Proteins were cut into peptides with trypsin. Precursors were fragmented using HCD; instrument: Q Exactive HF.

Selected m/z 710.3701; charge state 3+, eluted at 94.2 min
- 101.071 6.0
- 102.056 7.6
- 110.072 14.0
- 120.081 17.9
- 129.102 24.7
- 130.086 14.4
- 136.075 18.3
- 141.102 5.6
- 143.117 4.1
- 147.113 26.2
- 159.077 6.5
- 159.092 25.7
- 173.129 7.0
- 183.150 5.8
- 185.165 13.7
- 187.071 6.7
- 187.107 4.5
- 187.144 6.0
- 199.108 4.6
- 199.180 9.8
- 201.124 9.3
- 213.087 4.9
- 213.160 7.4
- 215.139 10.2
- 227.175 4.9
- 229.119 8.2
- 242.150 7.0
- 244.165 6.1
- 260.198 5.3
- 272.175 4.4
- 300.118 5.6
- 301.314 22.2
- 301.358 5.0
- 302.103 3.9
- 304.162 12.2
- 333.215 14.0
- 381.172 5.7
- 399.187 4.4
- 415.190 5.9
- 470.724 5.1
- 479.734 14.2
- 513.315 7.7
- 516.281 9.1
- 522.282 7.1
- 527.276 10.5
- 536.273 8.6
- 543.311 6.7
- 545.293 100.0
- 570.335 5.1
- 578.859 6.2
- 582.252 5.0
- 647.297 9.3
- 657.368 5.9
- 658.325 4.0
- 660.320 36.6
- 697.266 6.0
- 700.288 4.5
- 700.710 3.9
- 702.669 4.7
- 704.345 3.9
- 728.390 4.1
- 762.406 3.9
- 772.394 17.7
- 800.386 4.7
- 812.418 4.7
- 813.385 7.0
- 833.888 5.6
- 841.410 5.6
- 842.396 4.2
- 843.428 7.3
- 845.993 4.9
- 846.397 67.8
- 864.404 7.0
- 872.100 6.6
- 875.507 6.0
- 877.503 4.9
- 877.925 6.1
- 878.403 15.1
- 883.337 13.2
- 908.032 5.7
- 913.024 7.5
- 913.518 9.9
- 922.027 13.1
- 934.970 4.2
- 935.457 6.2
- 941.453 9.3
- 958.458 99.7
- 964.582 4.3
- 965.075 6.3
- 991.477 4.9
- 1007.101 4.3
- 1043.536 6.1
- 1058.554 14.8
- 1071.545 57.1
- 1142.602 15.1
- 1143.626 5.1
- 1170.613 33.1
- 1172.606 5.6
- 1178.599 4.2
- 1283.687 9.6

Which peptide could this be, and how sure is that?
GRISVGSDADLVIWDPDSVK, 99%

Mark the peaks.
y1-H2O (129.10), y1-NH3 (130.09), y1 (147.11), int DA-CO (159.08), Imm-W (159.09), int IS-CO (173.13), int LV-CO (185.17), int DA (187.07), int SV (187.11), int IS (201.12), int DP (213.09), int LV (213.16), int DL (229.12), int PDS (300.12), y3 (333.22), int PDSV (399.19), y7-NH3++ (415.19), b10-H2O++ (470.72), b10++ (479.73), b5 (513.32), y5-H2O (527.28), b11++ (536.27), y5 (545.29), b6 (570.34), b7 (657.37), y6 (660.32), b8 (772.39), y15-NH3++ (800.39), b9 (843.43), y7 (846.40), b10 (958.46), y9 (1058.55), b11 (1071.55), b12 (1170.61), b13 (1283.69)